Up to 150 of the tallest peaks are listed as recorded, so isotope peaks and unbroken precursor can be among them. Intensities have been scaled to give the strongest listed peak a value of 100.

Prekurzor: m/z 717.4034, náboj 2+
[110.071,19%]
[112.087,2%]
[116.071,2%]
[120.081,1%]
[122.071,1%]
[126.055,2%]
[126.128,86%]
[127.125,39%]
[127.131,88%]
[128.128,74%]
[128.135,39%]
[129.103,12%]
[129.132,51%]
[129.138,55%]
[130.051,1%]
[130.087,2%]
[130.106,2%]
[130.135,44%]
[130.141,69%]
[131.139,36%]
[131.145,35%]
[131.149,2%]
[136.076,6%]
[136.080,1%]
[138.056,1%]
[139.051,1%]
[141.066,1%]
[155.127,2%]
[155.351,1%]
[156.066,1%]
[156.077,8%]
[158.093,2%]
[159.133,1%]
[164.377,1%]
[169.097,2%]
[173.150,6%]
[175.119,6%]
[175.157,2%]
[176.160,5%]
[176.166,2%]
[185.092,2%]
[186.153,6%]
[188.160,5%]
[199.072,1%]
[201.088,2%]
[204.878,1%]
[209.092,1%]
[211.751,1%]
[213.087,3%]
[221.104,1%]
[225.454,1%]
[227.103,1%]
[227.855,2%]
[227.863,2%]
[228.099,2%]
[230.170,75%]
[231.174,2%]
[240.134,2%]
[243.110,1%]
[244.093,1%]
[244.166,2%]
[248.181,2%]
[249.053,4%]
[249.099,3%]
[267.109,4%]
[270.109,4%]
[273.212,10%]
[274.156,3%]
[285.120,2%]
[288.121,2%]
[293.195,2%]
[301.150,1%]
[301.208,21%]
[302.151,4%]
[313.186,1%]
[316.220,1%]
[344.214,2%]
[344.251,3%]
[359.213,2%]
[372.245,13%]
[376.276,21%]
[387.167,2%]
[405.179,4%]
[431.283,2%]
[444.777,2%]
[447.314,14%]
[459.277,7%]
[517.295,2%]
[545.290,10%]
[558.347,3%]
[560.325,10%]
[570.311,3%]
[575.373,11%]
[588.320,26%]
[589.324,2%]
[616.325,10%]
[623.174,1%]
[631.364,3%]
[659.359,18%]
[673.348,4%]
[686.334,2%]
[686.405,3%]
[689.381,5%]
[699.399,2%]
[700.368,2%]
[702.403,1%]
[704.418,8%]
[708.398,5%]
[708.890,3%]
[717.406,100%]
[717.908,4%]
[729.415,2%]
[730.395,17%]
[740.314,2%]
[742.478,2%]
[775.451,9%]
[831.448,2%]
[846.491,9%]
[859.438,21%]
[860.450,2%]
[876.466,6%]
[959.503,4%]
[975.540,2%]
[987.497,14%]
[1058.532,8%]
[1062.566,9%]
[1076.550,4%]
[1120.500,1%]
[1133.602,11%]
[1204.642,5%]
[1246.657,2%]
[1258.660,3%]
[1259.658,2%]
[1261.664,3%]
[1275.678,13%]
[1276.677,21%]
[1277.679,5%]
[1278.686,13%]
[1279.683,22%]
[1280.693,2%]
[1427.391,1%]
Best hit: (+229.16)-AASEAAEQAK(+229.16) 99%
Modified residues: a TMT 6/10/11-plex tag on the N-terminus and a TMT 6/10/11-plex tag on K10
Formula: C55[13C]8H106N14[15N]2O21
Monoisotopic mass: 1432.7928 Da
Mass error: -0.4 ppm
Matched intensity: 77%
Cleavages seen: 9 of 9
Observed mass: 1432.792 Da
Order taken from the database: none
Peak identities: 376.276 y1, 447.314 y2, 575.373 y3, 704.418 y4, 775.451 y5, 846.491 y6, 975.540 y7, 1062.566 y8, 1133.602 y9, 301.208 b1, 372.245 b2, 459.277 b3, 588.320 b4, 659.359 b5, 730.395 b6, 859.438 b7, 987.497 b8, 1058.532 b9, 558.347 y3-NH3, 686.405 y4-H2O, 570.311 b4-H2O, 273.212 a1, 344.251 a2, 431.283 a3, 560.325 a4, 631.364 a5, 702.403 a6, 831.448 a7, 959.503 a8, 708.398 prec-H2O++, 708.890 prec-NH3++, 717.406 prec++, 201.088 int EA, 270.109 int ASE-H2O, 288.121 int ASE, 230.170 whole tag, 126.128 reporter ion, 127.125 reporter ion, 127.131 reporter ion, 128.128 reporter ion, 128.135 reporter ion, 129.132 reporter ion, 129.138 reporter ion, 130.135 reporter ion, 130.141 reporter ion, 131.139 reporter ion, 131.145 reporter ion, 131.149 reporter ion, 231.174 whole tag M+1, 589.324 b4 M+1, 717.908 prec++ M+1

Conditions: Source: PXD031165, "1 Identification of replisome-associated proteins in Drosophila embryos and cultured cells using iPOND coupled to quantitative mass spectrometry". Source organism: Drosophila melanogaster. Sample conditions: extract: iPOND streptavidin pull-down of EdU-labelled nascent chromatin; multiplexed conditions: EdU pulse and thymidine chase replicates. Digest: trypsin. Fragment ions were generated by HCD.